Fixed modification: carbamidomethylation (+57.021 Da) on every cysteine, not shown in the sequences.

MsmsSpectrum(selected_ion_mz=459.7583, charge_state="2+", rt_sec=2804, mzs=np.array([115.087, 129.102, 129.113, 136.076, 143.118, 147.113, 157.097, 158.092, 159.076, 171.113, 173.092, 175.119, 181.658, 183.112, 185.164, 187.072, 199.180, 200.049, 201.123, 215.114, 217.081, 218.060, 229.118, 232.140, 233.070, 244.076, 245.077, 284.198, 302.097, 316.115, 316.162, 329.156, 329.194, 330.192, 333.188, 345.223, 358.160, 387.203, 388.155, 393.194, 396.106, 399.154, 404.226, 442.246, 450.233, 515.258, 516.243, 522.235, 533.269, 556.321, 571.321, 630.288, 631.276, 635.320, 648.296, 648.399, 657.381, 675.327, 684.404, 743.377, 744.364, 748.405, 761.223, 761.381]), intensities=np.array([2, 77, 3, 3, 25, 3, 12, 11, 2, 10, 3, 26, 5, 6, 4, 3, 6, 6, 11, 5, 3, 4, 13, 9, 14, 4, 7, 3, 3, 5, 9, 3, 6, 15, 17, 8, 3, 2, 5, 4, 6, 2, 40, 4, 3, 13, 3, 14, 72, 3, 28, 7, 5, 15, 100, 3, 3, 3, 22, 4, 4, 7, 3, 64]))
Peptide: AVILEAM[Oxidation]R, strong
Molecular formula: C39H71N11O12S | Matched intensity: 22% | Taxon: Mycobacterium tuberculosis | Observed mass: 917.502 Da | Order not shown by the fragments: A1-V2, A6-M7
Explained peaks: {"129.113": "R immonium", "143.118": "a2", "158.092": "y1-NH3", "171.113": "b2", "175.119": "y1", "284.198": "b3", "329.194": "y3-CH4SO", "393.194": "y3", "522.235": "y4", "571.321": "y5-CH4SO", "635.320": "y5", "684.404": "y6-CH4SO", "748.405": "y6"}
Probably mixed in: GVLDEATGR/2 at m/z 459.24, with b2 157.097, y2 232.140, y3 333.188, y4 404.226, y5 533.269, y6 648.296, y7 761.381

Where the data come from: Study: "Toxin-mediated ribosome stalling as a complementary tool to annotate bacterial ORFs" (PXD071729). Organism: Mycobacterium tuberculosis H37Rv. Peptides were generated by digestion with trypsin. Spectrometer: Orbitrap Eclipse.